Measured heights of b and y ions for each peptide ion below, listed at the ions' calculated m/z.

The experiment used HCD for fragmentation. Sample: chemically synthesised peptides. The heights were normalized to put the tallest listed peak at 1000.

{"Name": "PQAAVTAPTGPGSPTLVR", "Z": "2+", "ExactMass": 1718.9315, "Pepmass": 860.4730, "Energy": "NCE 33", "mz_values": [175.119, 226.119, 274.187, 297.156, 368.193, 467.261, 541.304, 568.309, 585.372, 639.346, 672.404, 826.478, 883.500, 984.547, 1081.600, 1152.637, 1253.685, 1352.753, 1423.790, 1494.828], "intensity_values": [40, 380, 10, 410, 460, 140, 20, 50, 50, 60, 10, 80, 70, 40, 1000, 250, 500, 150, 80, 110], "assignment": ["y1", "b2", "y2", "b3", "b4", "b5", "y11++", "b6", "y5", "b7", "y6", "y8", "y9", "y10", "y11", "y12", "y13", "y14", "y15", "y16"]}

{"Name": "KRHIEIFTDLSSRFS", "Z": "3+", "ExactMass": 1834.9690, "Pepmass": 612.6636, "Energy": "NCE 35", "mz_values": [106.050, 211.635, 253.118, 268.177, 285.203, 332.698, 348.687, 389.240, 409.219, 422.262, 462.774, 496.251, 513.298, 530.259, 535.346, 570.812, 583.283, 586.801, 627.354, 664.389, 696.367, 777.473, 792.436, 811.394, 912.442, 924.541, 1059.510, 1140.616, 1172.595], "intensity_values": [100, 20, 60, 130, 70, 580, 10, 590, 60, 100, 270, 360, 80, 20, 170, 250, 1000, 20, 60, 640, 690, 230, 10, 590, 610, 80, 260, 60, 30], "assignment": ["y1", "b3++", "y2", "b4++", "b2", "b5++", "y6++", "b6++", "y3", "b3", "b7++", "y4", "b8++", "y9++", "b4", "b9++", "y5", "y10++", "b10++", "b5", "y6", "b6", "b13++", "y7", "y8", "b7", "y9", "b9", "y10"]}

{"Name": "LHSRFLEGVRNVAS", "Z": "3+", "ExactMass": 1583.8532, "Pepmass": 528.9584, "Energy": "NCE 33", "mz_values": [106.050, 177.087, 247.645, 251.150, 321.180, 377.722, 442.243, 470.754, 494.283, 546.299, 598.338, 624.346, 641.352, 645.368, 655.360, 667.862, 702.389, 704.894, 736.392, 740.413, 754.436, 831.432, 1091.584], "intensity_values": [160, 70, 20, 320, 60, 60, 60, 20, 90, 30, 40, 70, 50, 20, 200, 1000, 120, 200, 280, 150, 10, 60, 10], "assignment": ["y1", "y2", "b4++", "b2", "b5++", "b6++", "b7++", "b8++", "b4", "y5", "b10++", "y11++", "b5", "y6", "b11++", "y12++", "y7", "b12++", "y13++", "b13++", "b6", "y8", "y10"]}

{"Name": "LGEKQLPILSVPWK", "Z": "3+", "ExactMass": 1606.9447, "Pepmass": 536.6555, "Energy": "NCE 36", "mz_values": [147.113, 171.113, 300.155, 333.192, 335.200, 383.727, 428.250, 430.245, 470.287, 529.313, 556.309, 616.345, 638.387, 669.393, 729.429, 731.427, 766.446, 842.513, 879.530, 939.566], "intensity_values": [40, 30, 20, 160, 30, 80, 40, 1000, 20, 90, 180, 210, 30, 430, 300, 20, 40, 70, 140, 70], "assignment": ["y1", "b2", "b3", "y2", "b6++", "b7++", "b4", "y3", "y8++", "y4", "b5", "y5", "b12++", "b6", "y6", "b13++", "b7", "y7", "b8", "y8"]}

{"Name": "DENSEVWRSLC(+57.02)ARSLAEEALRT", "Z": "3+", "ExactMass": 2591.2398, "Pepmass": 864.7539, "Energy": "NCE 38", "mz_values": [120.066, 245.077, 276.167, 359.120, 389.251, 446.152, 460.288, 573.317, 575.194, 589.330, 608.836, 674.263, 688.851, 718.373, 745.393, 788.909, 789.410, 802.368, 902.494, 937.944, 989.526, 1002.466, 1016.443, 1066.987, 1102.505, 1159.047, 1216.559], "intensity_values": [119, 1000, 143, 428, 71, 214, 476, 48, 143, 357, 71, 48, 71, 214, 119, 405, 738, 190, 190, 71, 428, 357, 71, 619, 214, 119, 48], "assignment": ["y1", "b2", "y2", "b3", "y3", "b4", "y4", "y10++", "b5", "y5", "y11++", "b6", "y12++", "y6", "y13++", "y14++", "y7", "b13++", "y8", "b16++", "y9", "b17++", "b8", "b18++", "b19++", "b20++", "b10"]}

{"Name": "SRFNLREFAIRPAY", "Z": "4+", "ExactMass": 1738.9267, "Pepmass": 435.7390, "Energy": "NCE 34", "mz_values": [182.081, 244.140, 253.118, 310.182, 350.171, 387.722, 391.209, 452.243, 464.262, 496.613, 506.272, 520.292, 525.778, 561.296, 561.806, 617.838, 618.336, 619.356, 690.393, 744.415], "intensity_values": [1000, 120, 160, 50, 150, 200, 60, 600, 560, 510, 530, 610, 540, 540, 280, 150, 260, 430, 40, 110], "assignment": ["y1", "b2", "y2", "y5++", "y3", "b6++", "b3", "b7++", "b11+++", "b12+++", "y4", "b13+++", "b8++", "b9++", "y9++", "b10++", "b5", "y5", "y6", "b12++"]}

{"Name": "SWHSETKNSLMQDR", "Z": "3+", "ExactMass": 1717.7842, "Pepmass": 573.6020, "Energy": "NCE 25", "mz_values": [175.119, 274.119, 275.126, 411.178, 418.204, 428.701, 432.206, 485.723, 529.239, 546.777, 549.245, 585.781, 611.298, 627.252, 654.814, 662.329, 715.330, 723.344, 728.300, 749.361, 772.844, 856.395, 863.404], "intensity_values": [95, 238, 48, 333, 95, 95, 48, 95, 143, 191, 571, 143, 95, 95, 810, 238, 95, 1000, 143, 286, 48, 95, 238], "assignment": ["y1", "b2", "y4++", "b3", "y3", "b7++", "y7++", "b8++", "b9++", "y9++", "y4", "b10++", "y10++", "b5", "y11++", "y5", "b12++", "y12++", "b6", "y6", "b13++", "b7", "y7"]}

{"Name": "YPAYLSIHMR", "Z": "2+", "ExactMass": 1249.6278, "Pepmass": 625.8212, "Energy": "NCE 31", "mz_values": [175.119, 261.123, 306.159, 332.160, 378.713, 443.218, 460.245, 495.224, 495.763, 544.289, 556.302, 608.308, 643.334, 756.419, 919.482, 990.519, 1076.523, 1087.572], "intensity_values": [110, 330, 90, 520, 40, 160, 90, 80, 110, 1000, 150, 40, 690, 710, 790, 960, 10, 200], "assignment": ["y1", "b2", "y2", "b3", "y6++", "y3", "y7++", "b4", "y8++", "y9++", "y4", "b5", "y5", "y6", "y7", "y8", "b9", "y9"]}

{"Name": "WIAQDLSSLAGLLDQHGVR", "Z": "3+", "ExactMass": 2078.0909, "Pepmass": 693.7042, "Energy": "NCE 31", "mz_values": [175.119, 300.171, 331.209, 371.208, 412.722, 468.268, 497.775, 533.294, 596.326, 633.352, 676.868, 711.353, 733.410, 790.923, 824.437, 890.471, 937.521, 947.013, 994.543, 1065.580, 1178.664, 1265.696, 1352.728], "intensity_values": [380, 520, 350, 170, 110, 260, 90, 190, 430, 120, 290, 490, 200, 290, 690, 890, 100, 120, 1000, 680, 150, 210, 250], "assignment": ["y1", "b2", "y3", "b3", "y7++", "y4", "y9++", "y10++", "y5", "y12++", "y13++", "y6", "y14++", "y15++", "y7", "y17++", "y8", "y18++", "y9", "y10", "y11", "y12", "y13"]}

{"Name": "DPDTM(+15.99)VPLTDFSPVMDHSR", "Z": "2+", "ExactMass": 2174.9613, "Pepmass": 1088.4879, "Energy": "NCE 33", "mz_values": [175.119, 213.087, 328.114, 399.210, 429.162, 514.237, 576.197, 645.277, 675.265, 751.359, 841.398, 928.431, 1075.499, 1190.526, 1291.574, 1404.658, 1501.710], "intensity_values": [320, 80, 100, 520, 190, 90, 620, 60, 640, 250, 290, 180, 390, 220, 200, 70, 1000], "assignment": ["y1", "b2", "b3", "y3", "b4", "y4", "b5", "y5", "b6", "y13++", "y7", "y8", "y9", "y10", "y11", "y12", "y13"]}

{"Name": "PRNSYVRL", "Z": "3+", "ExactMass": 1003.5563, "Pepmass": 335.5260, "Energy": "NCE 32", "mz_values": [132.102, 184.606, 228.122, 254.161, 288.203, 368.204, 387.271, 454.259, 455.236, 550.335, 618.299, 637.367, 751.410], "intensity_values": [60, 50, 70, 350, 290, 220, 1000, 110, 310, 220, 40, 60, 40], "assignment": ["y1", "b3++", "b4++", "b2", "y2", "b3", "y3", "y7++", "b4", "y4", "b5", "y5", "y6"]}

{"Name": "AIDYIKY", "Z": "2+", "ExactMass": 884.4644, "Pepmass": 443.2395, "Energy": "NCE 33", "mz_values": [182.081, 185.128, 300.155, 310.176, 423.260, 463.219, 586.324, 701.350, 814.435], "intensity_values": [200, 310, 170, 1000, 180, 30, 110, 400, 30], "assignment": ["y1", "b2", "b3", "y2", "y3", "b4", "y4", "y5", "y6"]}

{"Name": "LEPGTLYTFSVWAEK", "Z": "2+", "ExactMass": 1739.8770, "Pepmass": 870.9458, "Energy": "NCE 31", "mz_values": [147.113, 243.134, 276.155, 347.193, 498.256, 533.272, 565.779, 611.340, 632.340, 701.356, 719.372, 749.882, 774.403, 866.441, 967.488, 1109.551, 1130.552, 1243.636, 1344.683, 1401.705, 1498.758], "intensity_values": [200, 316, 200, 421, 42, 811, 11, 42, 179, 21, 411, 663, 11, 453, 895, 11, 1000, 295, 147, 200, 200], "assignment": ["y1", "b2", "y2", "y3", "b5", "y4", "y9++", "b6", "y5", "y12++", "y6", "y13++", "b7", "y7", "y8", "b10", "y9", "y10", "y11", "y12", "y13"]}

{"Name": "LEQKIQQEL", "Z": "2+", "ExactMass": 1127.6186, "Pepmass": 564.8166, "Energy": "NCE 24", "mz_values": [132.102, 243.134, 261.145, 371.193, 389.203, 434.748, 443.753, 499.269, 508.275, 517.262, 612.372, 630.346, 740.430, 758.441, 868.489, 886.499, 997.531, 1015.542], "intensity_values": [130, 1000, 100, 240, 140, 160, 110, 700, 80, 80, 200, 40, 300, 210, 410, 690, 160, 160], "assignment": ["y1", "b2", "y2", "b3", "y3", "b7++", "y7++", "b8++", "y8++", "y4", "b5", "y5", "b6", "y6", "b7", "y7", "b8", "y8"]}